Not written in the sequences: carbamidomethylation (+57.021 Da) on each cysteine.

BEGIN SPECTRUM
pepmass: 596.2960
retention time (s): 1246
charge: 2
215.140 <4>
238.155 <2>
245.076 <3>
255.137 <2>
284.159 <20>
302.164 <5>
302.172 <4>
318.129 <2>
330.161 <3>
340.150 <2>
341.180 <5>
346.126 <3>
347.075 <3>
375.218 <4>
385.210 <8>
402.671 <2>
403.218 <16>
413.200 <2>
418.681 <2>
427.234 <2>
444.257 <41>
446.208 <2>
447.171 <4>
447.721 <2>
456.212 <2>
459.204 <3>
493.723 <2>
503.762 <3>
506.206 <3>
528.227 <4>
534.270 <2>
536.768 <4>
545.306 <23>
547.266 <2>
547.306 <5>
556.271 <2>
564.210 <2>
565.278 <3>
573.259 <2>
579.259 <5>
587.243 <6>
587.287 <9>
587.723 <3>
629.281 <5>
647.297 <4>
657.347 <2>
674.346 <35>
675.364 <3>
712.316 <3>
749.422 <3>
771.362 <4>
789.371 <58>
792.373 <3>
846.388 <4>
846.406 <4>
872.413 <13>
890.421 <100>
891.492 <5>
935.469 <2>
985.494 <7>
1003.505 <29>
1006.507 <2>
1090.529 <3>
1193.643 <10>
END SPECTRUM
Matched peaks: 444.257 -> y4 | 545.306 -> y5 +T | 674.346 -> y6 +E | 789.371 -> y7 +D | 890.421 -> y8 +T | 1003.505 -> y9 +I | 1090.529 -> y10 +S | 302.172 -> b3 +TSI | 403.218 -> b4 +T | 647.297 -> b6 +DE | 427.234 -> y4-17 | 771.362 -> y7-18 | 872.413 -> y8-18 | 985.494 -> y9-18 | 536.768 -> y10-18^2 | 284.159 -> b3-18 | 385.210 -> b4-18 | 629.281 -> b6-18 | 587.287 -> prec-18^2 | 215.140 -> int(IT) | 245.076 -> int(DE) | 346.126 -> int(TDE) | 447.171 -> int(TDET)
Best match: TSITDETPTAR
Match confidence: 99%
Could also be: nothing close
Formula: C48H82N14O21; Monoisotopic mass: 1190.5779 Da; Share of listed intensity explained: 75%; Protein match: Transcriptional regulator TipR (tipR, A0A0H3C6G9); Observed mass: 1190.577 Da; Stretches of unproven order: P8-R11

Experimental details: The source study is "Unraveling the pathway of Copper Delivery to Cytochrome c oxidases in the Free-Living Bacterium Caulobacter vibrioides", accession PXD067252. The specimen is from Caulobacter vibrioides NA1000. Sample conditions: strain: NA1000; material: whole cells. Digestion of the proteins employed trypsin. Run on timsTOF Pro.